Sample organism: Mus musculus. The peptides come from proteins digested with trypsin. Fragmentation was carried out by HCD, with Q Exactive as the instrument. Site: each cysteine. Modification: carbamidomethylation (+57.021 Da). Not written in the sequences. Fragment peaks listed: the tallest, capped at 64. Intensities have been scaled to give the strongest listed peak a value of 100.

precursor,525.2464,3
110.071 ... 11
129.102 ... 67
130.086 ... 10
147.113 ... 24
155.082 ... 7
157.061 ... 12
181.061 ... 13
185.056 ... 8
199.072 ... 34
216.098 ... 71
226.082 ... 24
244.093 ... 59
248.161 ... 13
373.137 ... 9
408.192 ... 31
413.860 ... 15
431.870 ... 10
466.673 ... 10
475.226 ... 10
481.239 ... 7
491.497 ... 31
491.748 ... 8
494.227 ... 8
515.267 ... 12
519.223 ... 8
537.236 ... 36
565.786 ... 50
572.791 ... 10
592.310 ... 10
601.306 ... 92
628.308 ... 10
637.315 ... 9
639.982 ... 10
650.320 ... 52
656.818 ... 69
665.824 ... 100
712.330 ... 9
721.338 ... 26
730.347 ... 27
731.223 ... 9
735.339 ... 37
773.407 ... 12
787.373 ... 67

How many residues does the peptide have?
The peptide has 12 residues.

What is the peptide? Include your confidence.
NEEATK[GG]HLECTK (confident)

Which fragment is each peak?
{"imm(H)": 110.071, "y1-H2O": 129.102, "y1-NH3": 130.086, "y1": 147.113, "a2": 216.098, "b2-H2O": 226.082, "b2": 244.093, "y2": 248.161, "b3": 373.137, "y3": 408.192, "y7++": 515.267, "y4-H2O": 519.223, "y4": 537.236, "y8++": 565.786, "y9++": 601.306, "y5": 650.320, "y10-H2O++": 656.818, "y10++": 665.824, "y11-H2O++": 721.338, "y11++": 730.347, "parent++": 787.373}